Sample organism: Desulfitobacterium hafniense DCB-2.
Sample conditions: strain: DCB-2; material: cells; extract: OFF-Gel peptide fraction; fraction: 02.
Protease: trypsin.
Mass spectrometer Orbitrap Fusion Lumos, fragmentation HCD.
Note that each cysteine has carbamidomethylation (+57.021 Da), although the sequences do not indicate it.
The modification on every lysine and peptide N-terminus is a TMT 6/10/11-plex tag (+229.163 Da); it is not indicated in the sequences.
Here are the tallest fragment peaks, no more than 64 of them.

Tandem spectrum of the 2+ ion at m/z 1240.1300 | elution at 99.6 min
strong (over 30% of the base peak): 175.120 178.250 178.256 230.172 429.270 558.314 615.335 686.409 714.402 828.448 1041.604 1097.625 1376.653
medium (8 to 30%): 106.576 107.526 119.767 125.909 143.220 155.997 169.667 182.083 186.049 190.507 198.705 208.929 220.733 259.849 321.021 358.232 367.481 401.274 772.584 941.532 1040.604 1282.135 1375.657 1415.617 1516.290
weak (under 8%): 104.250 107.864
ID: AGAEGVNIVGICCTGNELLM(ox)R - 99%
PTMs: oxidation on M20; Elemental formula: C99[13C]4H176N29[15N]O34S3; Monoisotopic mass: 2478.2232 Da; Mass error: +9.0 ppm; Share of listed intensity explained: 55%; Backbone bonds with an ion: 10 of 20; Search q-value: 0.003; Protein match: Carbon monoxide dehydrogenase (Dhaf_2798, B8FXA3); Residues: 304-324; Taxon: Desulfitobacterium hafniense; Neutral mass: 2478.245 Da; Residues the ladder does not order: A1-G2, I11-M20
Marked peaks: 230.172 (tag ion), 828.448 (b7), 686.409 (a6), 615.335 (b5), 1097.625 (b10), 1376.653 (y12-CH4SO isotope), 429.270 (b3), 558.314 (b4), 714.402 (b6), 175.120 (y1), 1375.657 (y12-CH4SO), 1040.604 (b9), 401.274 (a3), 941.532 (b8), 358.232 (b2)